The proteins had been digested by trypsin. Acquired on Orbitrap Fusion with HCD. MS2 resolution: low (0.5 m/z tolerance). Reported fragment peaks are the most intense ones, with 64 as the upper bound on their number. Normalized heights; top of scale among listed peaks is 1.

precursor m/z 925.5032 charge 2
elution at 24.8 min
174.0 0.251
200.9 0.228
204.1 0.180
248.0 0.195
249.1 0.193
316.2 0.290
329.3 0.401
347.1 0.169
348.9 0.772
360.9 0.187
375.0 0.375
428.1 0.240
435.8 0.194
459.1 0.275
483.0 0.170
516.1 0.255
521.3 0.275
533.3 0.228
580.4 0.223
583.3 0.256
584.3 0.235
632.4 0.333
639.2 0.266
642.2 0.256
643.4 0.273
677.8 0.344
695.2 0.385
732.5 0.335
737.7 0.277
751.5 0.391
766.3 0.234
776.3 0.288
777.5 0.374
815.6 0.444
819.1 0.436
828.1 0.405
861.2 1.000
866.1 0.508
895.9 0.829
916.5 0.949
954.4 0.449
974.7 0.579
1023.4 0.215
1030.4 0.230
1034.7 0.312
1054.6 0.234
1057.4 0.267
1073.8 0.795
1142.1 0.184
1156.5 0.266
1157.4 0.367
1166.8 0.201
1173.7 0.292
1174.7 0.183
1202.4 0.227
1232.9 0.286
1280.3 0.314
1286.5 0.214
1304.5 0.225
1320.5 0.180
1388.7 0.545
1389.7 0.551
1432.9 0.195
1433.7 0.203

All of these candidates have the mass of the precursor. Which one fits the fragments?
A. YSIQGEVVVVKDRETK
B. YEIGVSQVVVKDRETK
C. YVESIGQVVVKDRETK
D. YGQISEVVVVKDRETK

(D)

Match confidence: very high, 99%
Explained peaks: y2 (248.0), b3 (348.9), a5 (521.3), y4 (533.3), y12++ (695.2), y13++ (751.5), y6 (776.3), b7 (777.5), y14++ (815.6), precursor-H2O++ (916.5), y8 (974.7), b10-NH3 (1057.4), y9 (1073.8), y12 (1388.7), y12 M+1 (1389.7)